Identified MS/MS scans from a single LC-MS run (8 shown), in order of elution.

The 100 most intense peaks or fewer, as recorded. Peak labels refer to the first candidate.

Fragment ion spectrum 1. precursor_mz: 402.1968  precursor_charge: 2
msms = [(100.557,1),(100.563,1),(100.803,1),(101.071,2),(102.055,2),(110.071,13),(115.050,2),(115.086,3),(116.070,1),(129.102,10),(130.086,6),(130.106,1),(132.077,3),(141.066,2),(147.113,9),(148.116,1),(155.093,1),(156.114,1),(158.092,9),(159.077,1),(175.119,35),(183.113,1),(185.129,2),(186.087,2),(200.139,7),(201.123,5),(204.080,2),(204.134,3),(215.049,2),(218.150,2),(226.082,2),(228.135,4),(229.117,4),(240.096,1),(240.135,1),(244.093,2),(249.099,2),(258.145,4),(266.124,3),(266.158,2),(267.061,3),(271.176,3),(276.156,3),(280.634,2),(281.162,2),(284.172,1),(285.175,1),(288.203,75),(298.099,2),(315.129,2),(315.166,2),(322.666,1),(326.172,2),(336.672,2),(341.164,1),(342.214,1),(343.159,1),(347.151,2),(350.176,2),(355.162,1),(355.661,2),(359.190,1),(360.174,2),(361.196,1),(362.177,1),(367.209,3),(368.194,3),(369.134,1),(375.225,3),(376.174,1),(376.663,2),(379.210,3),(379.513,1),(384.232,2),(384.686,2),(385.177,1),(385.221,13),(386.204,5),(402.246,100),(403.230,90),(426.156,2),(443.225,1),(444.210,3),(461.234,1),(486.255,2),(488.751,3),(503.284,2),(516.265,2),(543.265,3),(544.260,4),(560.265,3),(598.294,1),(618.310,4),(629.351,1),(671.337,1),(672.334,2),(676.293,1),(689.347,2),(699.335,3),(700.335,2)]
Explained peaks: 147.113 = y1; 276.156 = y2; 375.225 = y3; 503.284 = y4; 618.310 = y5; 689.347 = y6; 186.087 = b2; 129.102 = y1-H2O; 130.086 = y1-NH3; 258.145 = y2-H2O; 486.255 = y4-NH3; 671.337 = y6-H2O; 158.092 = a2; 101.071 = Imm-Q; 102.055 = Imm-E; 130.106 = y1-H2O iso1; 148.116 = y1 iso1
Peptide call: NADQVEK (confidence 90%)
Monoisotopic mass: 802.3821 Da

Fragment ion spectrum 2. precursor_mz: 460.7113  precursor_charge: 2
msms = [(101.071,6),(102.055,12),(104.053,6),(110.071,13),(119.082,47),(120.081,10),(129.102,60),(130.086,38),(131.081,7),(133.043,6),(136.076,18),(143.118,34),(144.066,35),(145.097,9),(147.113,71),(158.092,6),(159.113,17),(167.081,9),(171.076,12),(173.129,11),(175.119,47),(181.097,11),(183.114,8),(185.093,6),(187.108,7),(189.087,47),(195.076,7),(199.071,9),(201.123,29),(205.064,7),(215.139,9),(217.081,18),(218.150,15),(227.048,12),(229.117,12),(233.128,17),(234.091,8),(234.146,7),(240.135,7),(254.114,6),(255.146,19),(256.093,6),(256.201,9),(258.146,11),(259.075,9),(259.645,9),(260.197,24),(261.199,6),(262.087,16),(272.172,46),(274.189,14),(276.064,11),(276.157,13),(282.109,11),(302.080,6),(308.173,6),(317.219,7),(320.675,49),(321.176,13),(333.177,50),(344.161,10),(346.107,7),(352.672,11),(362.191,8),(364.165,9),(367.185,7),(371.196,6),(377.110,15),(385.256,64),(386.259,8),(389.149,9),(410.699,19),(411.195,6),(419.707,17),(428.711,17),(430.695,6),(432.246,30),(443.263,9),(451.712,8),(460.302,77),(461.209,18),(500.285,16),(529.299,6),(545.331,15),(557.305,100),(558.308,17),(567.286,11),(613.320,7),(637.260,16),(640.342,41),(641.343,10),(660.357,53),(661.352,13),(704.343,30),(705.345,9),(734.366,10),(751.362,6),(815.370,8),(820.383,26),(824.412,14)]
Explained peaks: 175.119 = y1; 272.172 = y2; 385.256 = y3; 500.285 = y4; 557.305 = y5; 704.343 = y6; 352.672 = y6²⁺; 217.081 = b2; 158.092 = y1-NH3; 255.146 = y2-NH3; 640.342 = y6-CH4SO; 320.675 = y6-CH4SO²⁺; 344.161 = y6-NH3²⁺; 199.071 = b2-H2O; 346.107 = b3-H2O; 189.087 = a2; 428.711 = precursor-CH4SO²⁺; 104.053 = Imm-M; 321.176 = y6-CH4SO²⁺ iso1; 386.259 = y3 iso1; 558.308 = y5 iso1; 641.343 = y6-CH4SO iso1; 705.345 = y6 iso1
Peptide call: DTM[Oxidation]GDLPR (confidence 99%)
Monoisotopic mass: 919.4069 Da

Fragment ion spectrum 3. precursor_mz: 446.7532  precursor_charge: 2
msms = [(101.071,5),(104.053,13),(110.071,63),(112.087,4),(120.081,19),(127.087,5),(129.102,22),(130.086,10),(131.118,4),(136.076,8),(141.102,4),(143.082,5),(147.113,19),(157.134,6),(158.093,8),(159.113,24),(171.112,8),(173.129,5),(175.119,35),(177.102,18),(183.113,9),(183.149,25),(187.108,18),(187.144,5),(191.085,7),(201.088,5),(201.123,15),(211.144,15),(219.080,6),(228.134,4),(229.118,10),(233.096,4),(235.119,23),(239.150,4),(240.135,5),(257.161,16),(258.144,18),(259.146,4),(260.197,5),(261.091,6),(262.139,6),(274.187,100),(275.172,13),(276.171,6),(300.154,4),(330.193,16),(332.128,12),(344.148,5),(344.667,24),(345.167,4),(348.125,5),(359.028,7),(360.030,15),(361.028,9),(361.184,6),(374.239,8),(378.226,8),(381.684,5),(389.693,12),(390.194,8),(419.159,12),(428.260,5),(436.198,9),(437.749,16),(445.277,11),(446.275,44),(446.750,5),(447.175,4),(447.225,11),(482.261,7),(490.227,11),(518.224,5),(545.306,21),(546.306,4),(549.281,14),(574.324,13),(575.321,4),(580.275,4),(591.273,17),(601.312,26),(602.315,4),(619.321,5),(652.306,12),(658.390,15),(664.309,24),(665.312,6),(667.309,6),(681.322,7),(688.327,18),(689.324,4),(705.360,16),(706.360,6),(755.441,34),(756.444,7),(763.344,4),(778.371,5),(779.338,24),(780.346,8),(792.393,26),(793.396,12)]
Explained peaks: 175.119 = y1; 274.187 = y2; 545.306 = y5; 658.390 = y6; 755.441 = y7; 378.226 = y7²⁺; 235.119 = b2; 619.321 = b6; 158.093 = y1-NH3; 257.161 = y2-NH3; 330.193 = b3-H2O; 601.312 = b6-H2O; 437.749 = precursor-H2O²⁺; 482.261 = int PIVGD; 110.071 = Imm-H; 112.087 = Imm-R-NH3; 546.306 = y5 iso1; 602.315 = b6-H2O iso1; 756.444 = y7 iso1
Peptide call: HPIVGDVR (confidence 99%)
Monoisotopic mass: 891.4926 Da

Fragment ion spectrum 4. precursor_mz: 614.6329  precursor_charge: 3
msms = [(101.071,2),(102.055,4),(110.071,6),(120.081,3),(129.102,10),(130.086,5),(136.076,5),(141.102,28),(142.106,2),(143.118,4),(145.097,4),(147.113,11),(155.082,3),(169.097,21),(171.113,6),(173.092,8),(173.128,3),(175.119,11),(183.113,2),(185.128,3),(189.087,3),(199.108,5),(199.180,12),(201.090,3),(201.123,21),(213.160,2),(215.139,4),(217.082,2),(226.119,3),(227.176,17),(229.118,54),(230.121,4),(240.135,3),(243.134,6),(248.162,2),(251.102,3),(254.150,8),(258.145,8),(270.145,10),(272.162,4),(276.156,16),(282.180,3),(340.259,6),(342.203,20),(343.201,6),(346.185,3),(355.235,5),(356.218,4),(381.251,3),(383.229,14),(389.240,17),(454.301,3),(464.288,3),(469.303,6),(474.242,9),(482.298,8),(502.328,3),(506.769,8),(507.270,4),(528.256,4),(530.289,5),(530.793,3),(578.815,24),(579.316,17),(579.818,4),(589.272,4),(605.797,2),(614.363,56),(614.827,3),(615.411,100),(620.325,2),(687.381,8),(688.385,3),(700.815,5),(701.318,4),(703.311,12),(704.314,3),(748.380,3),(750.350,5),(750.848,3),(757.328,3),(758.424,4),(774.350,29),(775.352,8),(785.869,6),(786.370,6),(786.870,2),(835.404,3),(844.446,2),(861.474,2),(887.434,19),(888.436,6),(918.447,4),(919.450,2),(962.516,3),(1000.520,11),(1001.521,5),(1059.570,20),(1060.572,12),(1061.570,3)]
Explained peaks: 175.119 = y1; 687.381 = y7; 758.424 = y8; 918.447 = y9; 528.256 = y10²⁺; 700.815 = y13²⁺; 750.350 = y14²⁺; 785.869 = y15²⁺; 835.404 = y16²⁺; 173.092 = b2; 272.162 = b3; 343.201 = b4; 155.082 = b2-H2O; 254.150 = b3-H2O; 145.097 = a2; 102.055 = Imm-E; 110.071 = Imm-H; 688.385 = y7 iso1; 701.318 = y13²⁺ iso1; 750.848 = y14²⁺ iso1; 786.370 = y15²⁺ iso1; 786.870 = y15²⁺ iso2; 919.450 = y9 iso1
Peptide call: ATVAVSEEHC[Carbamidomethyl]APGATSVR (confidence 90%)
Monoisotopic mass: 1840.8738 Da
Probable co-eluting peptide: VEIIANDQGNR (2+, m/z 614.82): 229.118 = b2; 342.203 = b3; 346.185 = y3; 474.242 = y4; 589.272 = y5; 703.311 = y6; 774.350 = y7; 887.434 = y8; 1000.520 = y9

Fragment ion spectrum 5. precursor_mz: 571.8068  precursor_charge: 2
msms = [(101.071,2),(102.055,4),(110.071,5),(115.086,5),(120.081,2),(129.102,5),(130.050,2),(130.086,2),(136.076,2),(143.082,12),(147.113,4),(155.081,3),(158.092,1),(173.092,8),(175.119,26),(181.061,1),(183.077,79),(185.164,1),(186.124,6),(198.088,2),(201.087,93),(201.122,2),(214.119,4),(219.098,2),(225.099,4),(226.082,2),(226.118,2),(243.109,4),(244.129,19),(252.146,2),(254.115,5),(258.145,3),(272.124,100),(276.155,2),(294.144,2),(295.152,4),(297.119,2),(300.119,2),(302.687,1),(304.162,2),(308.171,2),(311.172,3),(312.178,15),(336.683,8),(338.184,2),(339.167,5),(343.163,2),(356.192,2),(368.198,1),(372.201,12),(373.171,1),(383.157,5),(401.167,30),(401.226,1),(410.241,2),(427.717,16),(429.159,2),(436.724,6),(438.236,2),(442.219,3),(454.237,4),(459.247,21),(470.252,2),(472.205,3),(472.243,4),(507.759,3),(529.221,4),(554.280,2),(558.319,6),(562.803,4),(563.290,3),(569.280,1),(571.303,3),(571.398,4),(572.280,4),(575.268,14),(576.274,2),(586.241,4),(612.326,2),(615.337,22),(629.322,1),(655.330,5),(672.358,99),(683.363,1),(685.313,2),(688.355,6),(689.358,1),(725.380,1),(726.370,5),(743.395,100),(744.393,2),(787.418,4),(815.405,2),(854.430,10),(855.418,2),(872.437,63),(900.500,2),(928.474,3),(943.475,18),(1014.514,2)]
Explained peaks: 147.113 = y1; 276.155 = y2; 575.268 = y5; 688.355 = y6; 787.418 = y7; 900.500 = y8; 243.109 = b2; 356.192 = b3; 129.102 = y1-H2O; 130.086 = y1-NH3; 258.145 = y2-H2O; 373.171 = y3-H2O; 225.099 = b2-H2O; 226.082 = b2-NH3; 338.184 = b3-H2O; 339.167 = b3-NH3; 438.236 = b4-NH3; 101.071 = a1; 562.803 = precursor-H2O²⁺; 563.290 = precursor-NH3²⁺; 102.055 = Imm-E; 576.274 = y5 iso1; 689.358 = y6 iso1
Peptide call: QNIVLPSDEK (confidence 90%)
Monoisotopic mass: 1141.5979 Da

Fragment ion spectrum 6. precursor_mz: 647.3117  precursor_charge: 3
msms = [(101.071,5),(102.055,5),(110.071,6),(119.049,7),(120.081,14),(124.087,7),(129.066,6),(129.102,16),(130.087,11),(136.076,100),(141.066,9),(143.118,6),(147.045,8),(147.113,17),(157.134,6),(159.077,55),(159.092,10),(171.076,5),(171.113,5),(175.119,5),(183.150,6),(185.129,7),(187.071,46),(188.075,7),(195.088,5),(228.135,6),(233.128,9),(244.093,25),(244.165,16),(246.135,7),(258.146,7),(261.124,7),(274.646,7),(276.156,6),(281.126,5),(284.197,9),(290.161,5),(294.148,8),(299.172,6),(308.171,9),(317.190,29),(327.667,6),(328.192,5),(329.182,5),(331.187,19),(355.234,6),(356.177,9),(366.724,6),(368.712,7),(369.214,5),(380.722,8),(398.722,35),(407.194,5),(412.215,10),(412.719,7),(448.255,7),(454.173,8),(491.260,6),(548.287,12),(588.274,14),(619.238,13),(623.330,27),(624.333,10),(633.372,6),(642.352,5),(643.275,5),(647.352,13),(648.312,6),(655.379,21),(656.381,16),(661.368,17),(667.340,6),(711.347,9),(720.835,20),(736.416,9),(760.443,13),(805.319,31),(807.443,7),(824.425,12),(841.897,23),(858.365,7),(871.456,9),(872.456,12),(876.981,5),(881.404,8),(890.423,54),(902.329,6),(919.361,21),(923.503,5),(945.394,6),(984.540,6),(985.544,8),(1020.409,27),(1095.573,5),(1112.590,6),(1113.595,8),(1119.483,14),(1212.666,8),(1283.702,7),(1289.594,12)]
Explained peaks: 147.113 = y1; 294.148 = y2; 643.275 = y5; 858.365 = y8; 945.394 = y9; 195.088 = b2; 308.171 = b3; 623.330 = b6; 736.416 = b7; 368.712 = b7²⁺; 807.443 = b8; 129.102 = y1-H2O; 130.087 = y1-NH3; 881.404 = y9-CH4SO; 290.161 = b3-H2O; 110.071 = Imm-H; 120.081 = Imm-F; 369.214 = b7²⁺ iso1; 624.333 = b6 iso1
Peptide call: HGIPFALATSSGSASFDM[Oxidation]K (confidence 90%)
Monoisotopic mass: 1938.9146 Da
Probable co-eluting peptide: DAGEGLLAVQITDPEGKPK (3+, m/z 646.68): 187.071 = b2; 244.093 = b3; 244.165 = y2; 655.379 = y6; 871.456 = y8; 984.540 = y9; 1112.590 = y10

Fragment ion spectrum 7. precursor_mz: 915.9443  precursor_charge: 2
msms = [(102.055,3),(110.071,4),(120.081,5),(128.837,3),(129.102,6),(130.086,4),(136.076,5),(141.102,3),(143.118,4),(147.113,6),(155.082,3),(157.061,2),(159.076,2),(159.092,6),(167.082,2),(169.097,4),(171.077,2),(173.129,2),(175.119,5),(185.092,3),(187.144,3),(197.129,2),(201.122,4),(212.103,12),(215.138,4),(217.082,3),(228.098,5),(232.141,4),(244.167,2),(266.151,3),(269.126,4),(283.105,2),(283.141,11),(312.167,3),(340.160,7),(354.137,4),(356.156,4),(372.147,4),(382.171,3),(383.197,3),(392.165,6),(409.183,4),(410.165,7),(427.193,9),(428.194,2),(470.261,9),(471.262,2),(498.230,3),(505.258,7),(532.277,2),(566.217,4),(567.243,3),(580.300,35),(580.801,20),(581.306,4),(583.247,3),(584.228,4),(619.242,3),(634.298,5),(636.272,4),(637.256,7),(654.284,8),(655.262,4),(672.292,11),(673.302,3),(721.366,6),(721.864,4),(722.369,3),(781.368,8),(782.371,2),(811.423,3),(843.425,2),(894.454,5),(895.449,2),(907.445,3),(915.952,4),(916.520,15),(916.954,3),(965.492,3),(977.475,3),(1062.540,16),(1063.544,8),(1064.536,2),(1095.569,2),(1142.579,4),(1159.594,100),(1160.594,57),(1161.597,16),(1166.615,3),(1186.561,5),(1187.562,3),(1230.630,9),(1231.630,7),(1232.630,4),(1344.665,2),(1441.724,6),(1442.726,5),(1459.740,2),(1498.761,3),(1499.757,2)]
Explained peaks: 175.119 = y1; 232.141 = y2; 505.258 = y4; 634.298 = y5; 781.368 = y6; 894.454 = y7; 965.492 = y8; 1062.540 = y9; 1159.594 = y10; 580.300 = y10²⁺; 1230.630 = y11; 1344.665 = y12; 1441.724 = y13; 721.366 = y13²⁺; 1498.761 = y14; 672.292 = b8; 1142.579 = y10-NH3; 157.061 = b2-H2O; 228.098 = b3-H2O; 372.147 = b5-H2O; 583.247 = b7-H2O; 584.228 = b7-NH3; 654.284 = b8-H2O; 655.262 = b8-NH3; 141.102 = int AP-CO; 155.082 = int GP; 159.076 = int SA; 169.097 = int AP; 212.103 = int PN; 266.151 = int APP; 269.126 = int GPN; 283.141 = int PNA; 340.160 = int GPNA; 356.156 = int SGPN; 102.055 = Imm-E; 120.081 = Imm-F; 580.801 = y10²⁺ iso1; 581.306 = y10²⁺ iso2; 721.864 = y13²⁺ iso1; 722.369 = y13²⁺ iso2; 782.371 = y6 iso1; 1063.544 = y9 iso1; 1160.594 = y10 iso1; 1161.597 = y10 iso2; 1231.630 = y11 iso1; 1232.630 = y11 iso2; 1442.726 = y13 iso1; 1499.757 = y14 iso1
Peptide call: SSASGPNAPPALFELC[Carbamidomethyl]GR (confidence 99%)
Monoisotopic mass: 1829.8730 Da

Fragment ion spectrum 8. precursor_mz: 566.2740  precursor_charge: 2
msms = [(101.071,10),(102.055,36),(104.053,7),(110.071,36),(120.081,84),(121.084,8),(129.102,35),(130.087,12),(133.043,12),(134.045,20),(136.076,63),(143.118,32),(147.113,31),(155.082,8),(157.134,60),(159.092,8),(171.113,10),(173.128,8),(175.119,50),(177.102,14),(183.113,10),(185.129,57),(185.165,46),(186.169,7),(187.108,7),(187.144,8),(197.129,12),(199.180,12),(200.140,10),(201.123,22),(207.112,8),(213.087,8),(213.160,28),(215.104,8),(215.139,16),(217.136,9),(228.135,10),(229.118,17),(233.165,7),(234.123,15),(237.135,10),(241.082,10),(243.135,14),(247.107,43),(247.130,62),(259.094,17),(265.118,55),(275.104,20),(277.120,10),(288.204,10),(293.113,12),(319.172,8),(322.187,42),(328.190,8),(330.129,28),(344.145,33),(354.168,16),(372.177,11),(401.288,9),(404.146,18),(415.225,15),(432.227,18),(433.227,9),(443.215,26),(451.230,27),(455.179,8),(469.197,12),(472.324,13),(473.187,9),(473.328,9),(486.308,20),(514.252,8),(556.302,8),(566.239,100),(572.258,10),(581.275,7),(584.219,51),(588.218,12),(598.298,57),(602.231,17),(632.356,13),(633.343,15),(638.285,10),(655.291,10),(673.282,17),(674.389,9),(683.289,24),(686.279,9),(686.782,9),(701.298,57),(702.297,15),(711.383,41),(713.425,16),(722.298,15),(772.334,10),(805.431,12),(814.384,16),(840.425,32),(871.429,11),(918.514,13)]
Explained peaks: 134.045 = y1; 247.130 = y2; 259.094 = b2; 372.177 = b3; 602.231 = b5; 701.298 = b6; 814.384 = b7; 229.118 = y2-H2O; 241.082 = b2-H2O; 354.168 = b3-H2O; 469.197 = b4-H2O; 584.219 = b5-H2O; 683.289 = b6-H2O; 102.055 = a1; 702.297 = b6 iso1
Peptide call: EELDDVIALD (confidence 99%)
Monoisotopic mass: 1130.5343 Da

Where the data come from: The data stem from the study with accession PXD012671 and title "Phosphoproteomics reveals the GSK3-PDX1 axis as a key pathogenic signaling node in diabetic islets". The study covers Homo sapiens and Mus musculus. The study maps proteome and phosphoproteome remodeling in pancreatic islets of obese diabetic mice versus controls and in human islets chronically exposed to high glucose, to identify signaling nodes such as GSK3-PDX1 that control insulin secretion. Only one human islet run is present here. Sample conditions: material: pancreatic islets. Protease used: trypsin. MS2 spectra: HCD, acquired on Q Exactive.